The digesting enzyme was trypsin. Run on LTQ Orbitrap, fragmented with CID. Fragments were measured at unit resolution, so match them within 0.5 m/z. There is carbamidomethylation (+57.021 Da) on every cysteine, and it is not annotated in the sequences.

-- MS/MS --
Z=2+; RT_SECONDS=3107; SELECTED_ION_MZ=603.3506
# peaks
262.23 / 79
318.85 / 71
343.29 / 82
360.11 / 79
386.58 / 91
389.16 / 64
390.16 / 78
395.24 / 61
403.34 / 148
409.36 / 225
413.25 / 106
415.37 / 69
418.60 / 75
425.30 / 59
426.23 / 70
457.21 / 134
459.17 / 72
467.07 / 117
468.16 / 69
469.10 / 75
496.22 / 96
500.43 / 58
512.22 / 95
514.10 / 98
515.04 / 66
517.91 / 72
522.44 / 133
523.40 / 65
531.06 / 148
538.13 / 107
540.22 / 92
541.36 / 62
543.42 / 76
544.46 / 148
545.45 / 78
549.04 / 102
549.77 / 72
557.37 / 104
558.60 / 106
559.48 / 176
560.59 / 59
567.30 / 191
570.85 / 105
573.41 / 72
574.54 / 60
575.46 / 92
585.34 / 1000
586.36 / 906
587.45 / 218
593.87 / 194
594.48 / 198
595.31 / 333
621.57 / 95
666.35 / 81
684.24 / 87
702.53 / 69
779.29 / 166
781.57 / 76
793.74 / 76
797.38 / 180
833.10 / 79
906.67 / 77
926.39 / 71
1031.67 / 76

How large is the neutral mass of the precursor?
1204.687 Da, obtained as 2 × (m/z − 1.00728).

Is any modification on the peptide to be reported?
Negative.

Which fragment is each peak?
- y2, 262.23
- y3, 409.36
- y4, 522.44
- y5, 621.57
- y8, 906.67
- b4, 413.25
- b5, 514.10
- b6, 585.34
- b7, 684.24
- b8, 797.38
- b10, 1031.67
- b4-H2O, 395.24
- b5-H2O, 496.22
- b6-H2O, 567.30
- b7-H2O, 666.35
- precursor-H2O^2, 594.48
- precursor-NH3^2, 595.31

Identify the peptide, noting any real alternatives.
EAVLTAVLFSR (99%)

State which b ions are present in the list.
b4, b5, b6, b7, b8 and b10.

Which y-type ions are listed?
y2, y3, y4, y5 and y8.

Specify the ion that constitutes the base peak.
The signal at m/z 585.34 corresponds to b6, namely the first 6 residues (EAVLTA), charge 1+.

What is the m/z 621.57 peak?
m/z 621.57 is due to y5, that is, the last 5 residues (VLFSR), charge 1+.